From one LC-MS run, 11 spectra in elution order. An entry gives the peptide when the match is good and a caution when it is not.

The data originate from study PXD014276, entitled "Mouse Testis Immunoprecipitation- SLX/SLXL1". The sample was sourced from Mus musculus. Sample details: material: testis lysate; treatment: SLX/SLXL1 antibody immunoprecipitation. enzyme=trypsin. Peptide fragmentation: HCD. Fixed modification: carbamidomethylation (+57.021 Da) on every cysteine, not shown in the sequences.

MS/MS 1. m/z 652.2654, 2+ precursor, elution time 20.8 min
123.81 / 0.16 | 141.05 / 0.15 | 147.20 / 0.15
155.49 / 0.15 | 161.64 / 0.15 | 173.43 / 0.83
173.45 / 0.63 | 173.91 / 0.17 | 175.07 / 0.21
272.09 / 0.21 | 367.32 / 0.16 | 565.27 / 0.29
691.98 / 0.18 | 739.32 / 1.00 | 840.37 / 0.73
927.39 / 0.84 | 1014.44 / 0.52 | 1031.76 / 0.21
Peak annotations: a2 = 175.07, b3-H2O = 272.09, y5 = 565.27, y7 = 739.32, y8 = 840.37, y9 = 927.39, y10 = 1014.44
Best hit: DSSSSTSSSSESR (0.90)
Monoisotopic mass: 1302.5171 Da
Precursor error: -0.7 ppm
Bonds covered: 5 of 12
Source protein: Pinin (Pnn, O35691)

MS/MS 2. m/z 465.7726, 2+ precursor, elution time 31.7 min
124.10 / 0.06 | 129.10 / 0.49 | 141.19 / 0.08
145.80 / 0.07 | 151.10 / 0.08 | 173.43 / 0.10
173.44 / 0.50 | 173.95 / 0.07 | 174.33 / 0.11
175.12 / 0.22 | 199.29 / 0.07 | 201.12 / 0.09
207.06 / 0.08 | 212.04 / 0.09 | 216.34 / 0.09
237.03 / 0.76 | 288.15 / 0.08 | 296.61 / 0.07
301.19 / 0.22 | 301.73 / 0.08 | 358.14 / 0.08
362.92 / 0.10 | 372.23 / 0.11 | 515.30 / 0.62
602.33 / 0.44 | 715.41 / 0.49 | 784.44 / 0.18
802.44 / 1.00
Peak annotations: y1 = 175.12, int SL = 201.12, int SLS = 288.15, y5 = 515.30, y6 = 602.33, y7 = 715.41, y8-H2O = 784.44, y8 = 802.44
Best hit: KSLSPGVSR (0.99)
Monoisotopic mass: 929.5294 Da
Precursor error: +1.3 ppm
Bonds covered: 5 of 8
Source protein: Apoptotic chromatin condensation inducer in the nucleus (Acin1, Q9JIX8)

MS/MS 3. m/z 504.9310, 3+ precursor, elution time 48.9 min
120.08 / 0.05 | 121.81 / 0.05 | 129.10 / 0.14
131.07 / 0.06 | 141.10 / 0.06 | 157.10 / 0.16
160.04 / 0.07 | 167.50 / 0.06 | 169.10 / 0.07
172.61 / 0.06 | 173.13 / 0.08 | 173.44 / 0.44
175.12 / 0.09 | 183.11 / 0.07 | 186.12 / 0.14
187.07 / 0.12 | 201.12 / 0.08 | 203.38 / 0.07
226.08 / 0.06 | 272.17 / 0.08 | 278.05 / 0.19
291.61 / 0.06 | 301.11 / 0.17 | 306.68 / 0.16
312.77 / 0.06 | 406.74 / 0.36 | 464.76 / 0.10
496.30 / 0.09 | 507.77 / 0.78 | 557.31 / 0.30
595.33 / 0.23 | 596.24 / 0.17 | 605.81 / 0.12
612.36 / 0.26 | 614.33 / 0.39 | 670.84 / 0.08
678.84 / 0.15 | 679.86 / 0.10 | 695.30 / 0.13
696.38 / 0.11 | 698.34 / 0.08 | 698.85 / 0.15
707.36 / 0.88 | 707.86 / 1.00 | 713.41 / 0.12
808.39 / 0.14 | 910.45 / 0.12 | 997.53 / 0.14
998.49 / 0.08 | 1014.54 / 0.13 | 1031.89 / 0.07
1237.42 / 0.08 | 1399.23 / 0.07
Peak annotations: a2 = 129.10, b2 = 157.10, int VT-CO = 173.13, y1 = 175.12, int VT-H2O = 183.11, int GE = 187.07, int VT = 201.12, y2 = 272.17, int GEN = 301.11, y5^2 = 306.68, y7^2 = 406.74, y9^2 = 507.77, y10^2 = 557.31, y5-NH3 = 595.33, y11-NH3^2 = 605.81, y5 = 612.36, y11^2 = 614.33, y12^2 = 678.84, y6-NH3 = 696.38, y13-H2O^2 = 698.34, y13-NH3^2 = 698.85, y13^2 = 707.36, y13^2 M+1 = 707.86, y6 = 713.41, b10 = 998.49, y9 = 1014.54
Best hit: VGENVSDVTPSRPR (0.99)
Monoisotopic mass: 1511.7692 Da
Precursor error: +1.3 ppm
Bonds covered: 11 of 13
Source protein: Gamma-tubulin complex component 6 (Tubgcp6, G5E8P0)

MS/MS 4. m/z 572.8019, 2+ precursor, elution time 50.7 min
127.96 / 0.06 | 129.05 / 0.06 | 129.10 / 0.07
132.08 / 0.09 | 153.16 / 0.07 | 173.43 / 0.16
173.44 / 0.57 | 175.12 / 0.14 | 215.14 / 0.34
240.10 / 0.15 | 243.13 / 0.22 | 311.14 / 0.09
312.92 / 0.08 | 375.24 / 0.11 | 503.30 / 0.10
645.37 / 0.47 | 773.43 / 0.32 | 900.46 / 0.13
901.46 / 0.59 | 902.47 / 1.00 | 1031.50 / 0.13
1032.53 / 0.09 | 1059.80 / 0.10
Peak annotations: y1 = 175.12, a2 = 215.14, b2 = 243.13, y3 = 375.24, y4 = 503.30, y6 = 645.37, y7 = 773.43, y8 = 902.47, y9 = 1031.50
Best hit: LEEQAAQLSR (0.99)
Monoisotopic mass: 1143.5884 Da
Precursor error: +0.7 ppm
Bonds covered: 7 of 9
Source protein: E3 ubiquitin-protein ligase TRIM41 (Trim41, Q5NCC3)

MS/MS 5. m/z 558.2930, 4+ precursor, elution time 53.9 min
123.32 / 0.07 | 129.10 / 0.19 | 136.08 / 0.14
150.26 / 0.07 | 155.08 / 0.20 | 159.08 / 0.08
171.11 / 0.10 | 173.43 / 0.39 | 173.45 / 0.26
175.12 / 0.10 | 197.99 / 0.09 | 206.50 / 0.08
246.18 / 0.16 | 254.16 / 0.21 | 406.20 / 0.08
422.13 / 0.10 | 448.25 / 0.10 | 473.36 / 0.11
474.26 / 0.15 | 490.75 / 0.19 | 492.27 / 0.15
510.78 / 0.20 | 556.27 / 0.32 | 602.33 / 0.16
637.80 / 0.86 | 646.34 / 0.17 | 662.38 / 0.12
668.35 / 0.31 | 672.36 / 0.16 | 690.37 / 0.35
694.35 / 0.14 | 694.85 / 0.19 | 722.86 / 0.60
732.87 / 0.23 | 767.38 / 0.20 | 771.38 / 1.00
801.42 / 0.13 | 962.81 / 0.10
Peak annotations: y1-H2O = 129.10, imm Y = 136.08, y2 = 246.18, b9^2 = 510.78, y9^2 = 556.27, b12^2 = 668.35, b13^2 = 732.87
Best hit: RSPSRPLPEVTDEYKNDVK (0.85); or none of these (0.15)
Monoisotopic mass: 2229.1390 Da
Precursor error: +1.8 ppm
Bonds covered: 5 of 18
Source protein: Lupus La protein homolog (Ssb, P32067)

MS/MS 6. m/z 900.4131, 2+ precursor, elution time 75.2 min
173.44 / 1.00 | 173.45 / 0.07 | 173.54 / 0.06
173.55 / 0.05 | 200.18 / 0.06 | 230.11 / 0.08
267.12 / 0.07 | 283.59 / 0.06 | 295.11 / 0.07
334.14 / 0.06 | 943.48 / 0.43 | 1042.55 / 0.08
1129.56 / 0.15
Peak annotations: a2 = 267.12, b2 = 295.11, int M(ox)SV = 334.14, y8 = 943.48, y9 = 1042.55, y10 = 1129.56
Best hit: YMTQM(ox)SVPEQAELEK (0.85); or YM(ox)TQMSVPEQAELEK (0.05)
Monoisotopic mass: 1798.8117 Da
Precursor error: -0.1 ppm
Bonds covered: 4 of 14
Source protein: Pericentriolar material 1 protein (Pcm1, Q9R0L6)

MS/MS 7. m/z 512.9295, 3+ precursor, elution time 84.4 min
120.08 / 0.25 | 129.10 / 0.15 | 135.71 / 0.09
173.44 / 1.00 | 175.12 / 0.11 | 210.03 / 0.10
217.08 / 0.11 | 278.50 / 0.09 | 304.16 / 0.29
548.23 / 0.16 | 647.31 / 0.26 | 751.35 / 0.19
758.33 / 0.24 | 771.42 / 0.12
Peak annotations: imm F = 120.08, y1 = 175.12, y2 = 304.16, y4 = 548.23, y5 = 647.31, y6-NH3 = 758.33
Best hit: LKEIFMQVEDER (0.90)
Monoisotopic mass: 1535.7654 Da
Precursor error: +0.8 ppm
Bonds covered: 4 of 11
Source protein: Myosin-10 (Myh10, Q61879)

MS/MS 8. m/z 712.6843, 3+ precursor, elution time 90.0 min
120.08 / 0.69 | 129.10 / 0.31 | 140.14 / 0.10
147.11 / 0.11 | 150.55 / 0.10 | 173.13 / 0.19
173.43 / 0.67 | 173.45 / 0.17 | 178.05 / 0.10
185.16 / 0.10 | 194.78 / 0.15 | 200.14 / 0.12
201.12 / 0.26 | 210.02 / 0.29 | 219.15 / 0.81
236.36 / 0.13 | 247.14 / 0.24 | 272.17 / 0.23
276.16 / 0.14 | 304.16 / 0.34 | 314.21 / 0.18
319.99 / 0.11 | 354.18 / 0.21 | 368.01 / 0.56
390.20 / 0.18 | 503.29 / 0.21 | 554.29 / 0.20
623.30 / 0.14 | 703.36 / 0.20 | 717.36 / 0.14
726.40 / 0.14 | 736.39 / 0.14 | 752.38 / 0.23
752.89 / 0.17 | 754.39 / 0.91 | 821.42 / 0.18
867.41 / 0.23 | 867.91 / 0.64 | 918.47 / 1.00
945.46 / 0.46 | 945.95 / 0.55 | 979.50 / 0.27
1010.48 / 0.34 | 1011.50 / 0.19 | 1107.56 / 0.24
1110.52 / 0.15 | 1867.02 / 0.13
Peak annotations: imm F = 120.08, y1-H2O = 129.10, y1 = 147.11, a2 = 219.15, b2 = 247.14, y2 = 276.16, b3 = 304.16, y3 = 390.20, y12^2 = 752.38, y14^2 = 867.41, y17-NH3^2 = 1010.48
Best hit: VFGVDDNQDYNRPIINEK (0.90)
Monoisotopic mass: 2135.0283 Da
Precursor error: +1.3 ppm
Bonds covered: 7 of 17
Source protein: Centrosomal protein of 170 kDa (Cep170, Q6A065)
Likely interfering peptide: FSHPTALPQQLPSQQLMSK/3 at m/z 713.37, with b7 = 754.39, y7 = 821.42, y8 = 918.47, b9 = 979.50, b10 = 1107.56

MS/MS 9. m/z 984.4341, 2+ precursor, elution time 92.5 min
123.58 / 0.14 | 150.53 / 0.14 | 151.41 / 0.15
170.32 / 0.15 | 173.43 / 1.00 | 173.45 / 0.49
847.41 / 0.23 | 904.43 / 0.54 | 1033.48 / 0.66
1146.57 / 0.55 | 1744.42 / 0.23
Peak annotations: y8 = 847.41, y9 = 904.43, y10 = 1033.48, y11 = 1146.57
Best hit: AGSCSDMLLEGGPTCASVR (0.60); or none of these (0.40)

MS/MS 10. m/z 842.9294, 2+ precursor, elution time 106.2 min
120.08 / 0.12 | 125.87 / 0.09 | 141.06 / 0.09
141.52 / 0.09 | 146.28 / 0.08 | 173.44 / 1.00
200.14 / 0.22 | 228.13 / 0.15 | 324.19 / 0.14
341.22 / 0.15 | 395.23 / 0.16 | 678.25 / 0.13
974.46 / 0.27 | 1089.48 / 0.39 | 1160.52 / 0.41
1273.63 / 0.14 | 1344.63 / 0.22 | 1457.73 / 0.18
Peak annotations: a2 = 200.14, b2 = 228.13, b3-NH3 = 324.19, b3 = 341.22, b4-NH3 = 395.23, y8 = 974.46, y9 = 1089.48, y10 = 1160.52, y12 = 1344.63, y13 = 1457.73
Best hit: QVIALADAIEENQDR (0.90)
Monoisotopic mass: 1683.8428 Da
Precursor error: +0.9 ppm
Bonds covered: 5 of 14
Source protein: Protein PTHB1 (Bbs9, Q811G0)

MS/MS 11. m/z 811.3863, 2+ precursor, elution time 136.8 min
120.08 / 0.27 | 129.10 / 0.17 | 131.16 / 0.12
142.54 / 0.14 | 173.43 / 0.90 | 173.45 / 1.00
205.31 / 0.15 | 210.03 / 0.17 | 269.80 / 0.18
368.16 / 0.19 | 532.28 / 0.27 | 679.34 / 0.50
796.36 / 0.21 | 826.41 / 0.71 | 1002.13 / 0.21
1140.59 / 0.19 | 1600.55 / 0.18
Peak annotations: imm F = 120.08, b3 = 368.16, y4 = 532.28, y5 = 679.34, b7 = 796.36, y6 = 826.41, y9 = 1140.59
Best hit: (pyro)-QQQNSNIFFLEDR (0.90)
Monoisotopic mass: 1620.7532 Da
Precursor error: +3.0 ppm
Bonds covered: 5 of 12
Source protein: Asnsd1 upstream reading frame (Asdurf, A0A494BB10)